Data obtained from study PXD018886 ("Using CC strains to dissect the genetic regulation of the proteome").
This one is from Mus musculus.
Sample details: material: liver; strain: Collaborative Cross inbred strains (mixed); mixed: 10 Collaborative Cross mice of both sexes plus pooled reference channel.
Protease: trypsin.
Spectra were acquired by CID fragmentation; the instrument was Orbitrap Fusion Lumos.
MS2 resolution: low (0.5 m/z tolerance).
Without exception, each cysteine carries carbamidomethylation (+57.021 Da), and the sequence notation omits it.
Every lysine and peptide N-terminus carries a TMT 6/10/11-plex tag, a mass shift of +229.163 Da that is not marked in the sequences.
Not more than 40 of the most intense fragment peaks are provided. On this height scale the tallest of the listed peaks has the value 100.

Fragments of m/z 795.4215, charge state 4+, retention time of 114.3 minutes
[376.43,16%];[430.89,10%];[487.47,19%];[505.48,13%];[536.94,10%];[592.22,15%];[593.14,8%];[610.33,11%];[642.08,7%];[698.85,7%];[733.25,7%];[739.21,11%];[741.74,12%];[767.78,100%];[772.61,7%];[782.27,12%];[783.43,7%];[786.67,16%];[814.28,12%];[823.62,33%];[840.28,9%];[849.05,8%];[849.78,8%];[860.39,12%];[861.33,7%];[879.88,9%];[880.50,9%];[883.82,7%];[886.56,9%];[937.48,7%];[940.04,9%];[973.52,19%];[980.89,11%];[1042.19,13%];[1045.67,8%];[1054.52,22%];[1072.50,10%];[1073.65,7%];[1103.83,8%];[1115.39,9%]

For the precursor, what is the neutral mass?
Neutral mass = 4 × (m/z − 1.00728) = 3177.657 Da.

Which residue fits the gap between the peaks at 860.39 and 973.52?
The match is leucine or isoleucine (L/I): gap 113.13, residue mass 113.08.

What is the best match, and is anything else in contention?
TTSDLLLVM(ox)SNLYSLNAGSLTM(ox)SEK
Match probability: 99%

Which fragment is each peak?
y3+ +SEK = 592.22 | y4+ +M(ox) = 739.21 | y5+ +T = 840.28 | y12++ = 741.74 | y13++ +Y = 823.62 | y14++ +L = 879.88 | y16++ +SN = 980.89 | b6+ = 860.39 | b7+ +L = 973.52 | b8+ +V = 1072.50 | b8++ = 536.94 | b9++ +M(ox) = 610.33 | b12++ +SNL = 767.78 | b13++ +Y = 849.05 | b15-H2O++ = 940.04 | b6+ M+1 = 861.33 | b8+ M+1 = 1073.65

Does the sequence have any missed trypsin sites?
None were missed.

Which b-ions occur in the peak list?
b6, b7, b8, b9, b12 and b13.

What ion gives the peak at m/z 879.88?
The peak at m/z 879.88 belongs to y14++, i.e. the last 14 residues (LYSLNAGSLTMSEK), charge 2+.